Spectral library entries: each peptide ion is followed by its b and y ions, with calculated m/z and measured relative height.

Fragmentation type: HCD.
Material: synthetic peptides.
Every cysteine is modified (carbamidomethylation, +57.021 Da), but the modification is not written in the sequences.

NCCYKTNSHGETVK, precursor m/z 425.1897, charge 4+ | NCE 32
421.882|100 y11 3+
486.741|97 y9 2+
475.226|87 y12 3+
533.293|78 y5
147.113|69 y1
550.788|44 y10 2+
335.680|36 y6 2+
436.217|34 y8 2+
379.196|29 y7 2+
367.528|27 y10 3+
670.352|26 y6
528.570|21 y13 3+
347.229|19 y3
757.384|19 y7
632.320|18 y11 2+
972.474|14 y9
275.081|12 b2
246.181|10 y2
871.427|9 y8
712.335|8 y12 2+
476.271|7 y4
435.112|3 b3
324.830|2 y9 3+

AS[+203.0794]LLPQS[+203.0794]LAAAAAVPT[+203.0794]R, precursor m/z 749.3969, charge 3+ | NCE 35
576.299|100 y3
1030.553|36 y9
746.404|35 y5
959.516|33 y8
817.441|32 y6
888.479|27 y7
675.367|26 y4
175.119|20 y1
781.407|6 y12 2+
1143.637|6 y10

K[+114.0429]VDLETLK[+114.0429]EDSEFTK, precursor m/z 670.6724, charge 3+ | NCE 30
855.373|100 y7
549.259|52 y8 2+
726.330|46 y6
1097.511|44 y8
913.499|32 b7
800.415|28 b6
147.113|24 y1
605.801|23 y9 2+
611.304|23 y5
570.325|22 b4
699.367|22 b5
248.160|19 y2
395.229|15 y3
342.214|13 b2
834.902|10 y13 2+
656.325|9 y10 2+
700.357|9 b10 2+
457.241|7 b3
1210.595|7 y9
578.322|5 b8 2+
642.843|5 b9 2+
720.846|5 y11 2+
1311.643|5 y10
524.271|4 y4
777.388|4 y12 2+
884.436|4 y14 2+
1155.637|4 b8
198.118|3 y3 2+

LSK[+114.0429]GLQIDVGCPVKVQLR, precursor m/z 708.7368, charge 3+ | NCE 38
839.546|100 y7
1056.598|66 y9
643.425|41 y5
1270.694|37 y11
515.330|25 y4
1155.667|25 y10
999.577|18 y8
420.277|17 y7 2+
841.475|17 y15 2+
175.119|16 y1
578.337|16 y10 2+
500.283|15 b4
201.123|13 b2
416.262|13 y3
1383.778|13 y12
692.392|12 y12 2+
635.850|11 y11 2+
528.803|10 y9 2+
742.493|10 y6
288.203|9 y2
443.261|9 b3
756.422|8 y13 2+
741.425|7 b6
613.367|4 b5
643.332|4 b11 2+

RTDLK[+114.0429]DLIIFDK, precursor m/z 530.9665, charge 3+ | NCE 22
522.292|100 y4
635.376|86 y5
535.304|76 b8 2+
478.762|74 b7 2+
863.487|71 y7
364.706|57 b5 2+
422.220|49 b6 2+
748.460|40 y6
409.208|37 y3
486.267|27 b4
591.846|27 b9 2+
373.183|25 b3
609.858|17 y9 2+
553.316|14 y8 2+
262.140|10 y2
665.380|10 b10 2+
722.893|10 b11 2+
728.405|10 b5
843.432|10 b6
147.113|9 y1
956.516|9 b7
374.734|5 y6 2+
318.192|4 y5 2+
1069.600|4 b8

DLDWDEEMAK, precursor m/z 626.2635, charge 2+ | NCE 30
1023.409|100 y8
722.303|57 y6
908.382|55 y7
229.118|41 b2
344.145|21 b3
607.276|18 y5
349.190|13 y3
218.150|10 y2
478.233|10 y4
147.113|9 y1
530.225|2 b4
512.208|1 y8 2+

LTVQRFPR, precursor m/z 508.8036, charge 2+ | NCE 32
175.119|100 y1
215.139|69 b2
419.240|39 y3
272.172|35 y2
452.262|29 y7 2+
598.367|26 b5
842.488|22 b7
401.738|17 y6 2+
745.436|17 b6
903.516|6 y7
288.174|5 y4 2+
352.204|5 y5 2+
575.341|5 y4
802.468|5 y6

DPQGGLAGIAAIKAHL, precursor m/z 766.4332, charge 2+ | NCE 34
269.161|100 y2
468.293|84 y4
455.188|70 b5
893.557|64 y9
964.594|59 y10
568.273|53 b6
723.451|53 y7
1191.721|51 y13
340.198|42 y3
341.146|41 b3
708.920|37 y15 2+
639.310|36 b7
213.087|35 b2
652.414|34 y6
398.167|29 b4
581.377|26 y5
696.331|18 b8
1134.699|18 y12
1077.678|14 y11
836.535|13 y8
132.102|10 y1
951.489|7 b11
596.364|6 y13 2+
660.393|6 y14 2+
880.452|6 b10
700.886|5 b15 2+
482.801|4 y10 2+
1263.706|4 b14
567.853|3 y12 2+
1064.573|3 b12
1319.779|3 y14
447.282|2 y9 2+
539.343|2 y11 2+

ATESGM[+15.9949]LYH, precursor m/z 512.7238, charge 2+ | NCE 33
156.077|100 y1
723.313|35 y6
319.140|27 y2
173.092|21 b2
852.356|16 y7
636.281|11 y5
432.224|10 y3
318.644|8 y5 2+
953.403|8 y8

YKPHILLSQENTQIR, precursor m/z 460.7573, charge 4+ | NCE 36
175.119|100 y1
288.203|88 y2
517.309|72 y4
416.262|65 y3
631.352|53 y5
433.268|36 b7 2+
526.277|28 b4
376.726|26 b6 2+
292.166|24 b2
320.184|23 b5 2+
639.361|19 b5
476.784|18 b8 2+
752.445|18 b6
760.395|12 y6
318.192|8 b8 3+
865.529|8 b7
952.561|8 b8
263.642|6 b4 2+